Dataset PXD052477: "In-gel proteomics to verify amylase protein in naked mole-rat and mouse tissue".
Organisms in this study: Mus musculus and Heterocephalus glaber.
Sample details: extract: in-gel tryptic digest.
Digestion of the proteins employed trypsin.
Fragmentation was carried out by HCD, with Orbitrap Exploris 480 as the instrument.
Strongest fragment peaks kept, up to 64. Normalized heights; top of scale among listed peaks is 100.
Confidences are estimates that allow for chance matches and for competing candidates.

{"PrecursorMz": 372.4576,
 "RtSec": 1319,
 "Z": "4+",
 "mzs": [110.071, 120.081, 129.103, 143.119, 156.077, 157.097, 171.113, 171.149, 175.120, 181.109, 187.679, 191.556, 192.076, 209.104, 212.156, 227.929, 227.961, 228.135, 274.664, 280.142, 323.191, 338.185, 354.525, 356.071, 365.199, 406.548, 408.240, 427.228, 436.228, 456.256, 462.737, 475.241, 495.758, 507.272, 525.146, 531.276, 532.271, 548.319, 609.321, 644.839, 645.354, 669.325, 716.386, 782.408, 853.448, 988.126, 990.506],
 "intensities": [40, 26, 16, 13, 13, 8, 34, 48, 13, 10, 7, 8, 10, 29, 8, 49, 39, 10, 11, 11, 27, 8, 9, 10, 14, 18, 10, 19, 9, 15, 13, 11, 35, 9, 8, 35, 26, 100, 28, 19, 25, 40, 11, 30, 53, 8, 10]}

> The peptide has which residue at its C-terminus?
H, histidine.

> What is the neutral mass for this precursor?
1485.801 Da, which is the difference m/z − 1.00728 multiplied by 4.

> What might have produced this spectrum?
VVAGVAHALGHRYH - secure, 99%

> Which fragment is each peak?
{"156.077": "y1+", "475.241": "y3+", "669.325": "y5+", "782.408": "y6+", "853.448": "y7+", "427.228": "y7++", "990.506": "y8+", "495.758": "y8++", "531.276": "y9++", "609.321": "y11++", "406.548": "y11+++", "644.839": "y12++", "171.149": "a2+", "129.103": "GV-CO internal", "143.119": "VA-CO internal", "157.097": "GV internal", "171.113": "VA internal", "181.109": "AH-CO internal", "209.104": "AH internal", "228.135": "VAG internal", "280.142": "AHA internal", "110.071": "imm. H"}

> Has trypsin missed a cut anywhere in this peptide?
Cleavage did not occur after R12; the total is 1.

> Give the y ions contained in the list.
y1, y3, y5, y6, y7, y8, y9, y11 and y12.

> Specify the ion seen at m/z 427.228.
The annotation at m/z 427.228 is y7++, which stands for the last 7 residues (ALGHRYH), charge 2+.